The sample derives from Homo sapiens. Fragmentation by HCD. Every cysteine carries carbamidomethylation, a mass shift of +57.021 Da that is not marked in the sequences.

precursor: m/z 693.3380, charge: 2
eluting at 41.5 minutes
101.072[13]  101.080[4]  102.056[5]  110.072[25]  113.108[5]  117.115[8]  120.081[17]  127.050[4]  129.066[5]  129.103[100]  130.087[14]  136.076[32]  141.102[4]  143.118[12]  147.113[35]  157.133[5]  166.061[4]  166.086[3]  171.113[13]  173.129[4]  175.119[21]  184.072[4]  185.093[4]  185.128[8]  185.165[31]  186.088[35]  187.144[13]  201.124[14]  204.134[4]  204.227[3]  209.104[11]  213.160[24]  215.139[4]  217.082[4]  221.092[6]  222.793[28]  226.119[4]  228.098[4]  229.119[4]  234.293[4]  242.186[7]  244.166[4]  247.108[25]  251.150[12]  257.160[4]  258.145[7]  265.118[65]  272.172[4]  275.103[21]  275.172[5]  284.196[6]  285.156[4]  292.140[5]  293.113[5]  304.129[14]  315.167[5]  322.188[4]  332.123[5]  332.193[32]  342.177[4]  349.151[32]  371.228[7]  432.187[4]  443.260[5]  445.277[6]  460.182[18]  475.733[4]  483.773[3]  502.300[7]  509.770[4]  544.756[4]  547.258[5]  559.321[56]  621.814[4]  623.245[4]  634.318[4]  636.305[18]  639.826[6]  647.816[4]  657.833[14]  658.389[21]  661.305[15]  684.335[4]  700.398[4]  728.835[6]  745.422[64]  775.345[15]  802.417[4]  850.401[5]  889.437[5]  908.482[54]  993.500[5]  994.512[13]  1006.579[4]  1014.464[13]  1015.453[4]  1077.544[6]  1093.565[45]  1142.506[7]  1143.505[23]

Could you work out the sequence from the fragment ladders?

The precursor ion (m/z 693.3380, charge 2+) has a neutral mass of 1384.661 Da.

y ions in order from the C-terminus, measured from water plus a proton (19.018):
y1 147.113: +128.095 = K
y2 275.172: +128.059 = Q
y3 332.193: +57.021 = G
y4 445.277: +113.084 = L/I
y5 502.300: +57.023 = G
y6 559.321: +57.021 = G
y7 658.389: +99.068 = V
y8 745.422: +87.033 = S
y9 908.482: +163.060 = Y
y11 1093.565: +185.083 = a gap, perhaps A + N, or G + Q
From the last y ion up to MH+: 292.10 = a gap, perhaps E + Y

Sequence with mass gaps: {292.10}{185.083}YSVGGLGQK. L is written for L/I.

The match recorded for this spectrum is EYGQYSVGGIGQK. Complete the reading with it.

292.10 Da is EY, whose residues add up to 292.106.
185.083 Da is GQ, whose residues add up to 185.080.
Its calculated mass is 1384.662 Da, and the precursor gives 1384.661.

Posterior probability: 0.99
What each peak is:
mz,ion
147.113,y1 +K
275.172,y2 +Q
332.193,y3 +G
445.277,y4 +I
502.300,y5 +G
559.321,y6 +G
658.389,y7 +V
745.422,y8 +S
908.482,y9 +Y
1093.565,y11 +GQ
293.113,b2 +EY
129.103,y1-H2O
130.087,y1-NH3
257.160,y2-H2O
258.145,y2-NH3
315.167,y3-NH3
509.770,y10-H2O^2
275.103,b2-H2O
332.123,b3-H2O
460.182,b4-H2O
623.245,b5-H2O
102.056,a1
265.118,a2
684.335,p-H2O^2
285.156,internal GGIG
349.151,internal YGQ
101.072,Q immonium
136.076,Y immonium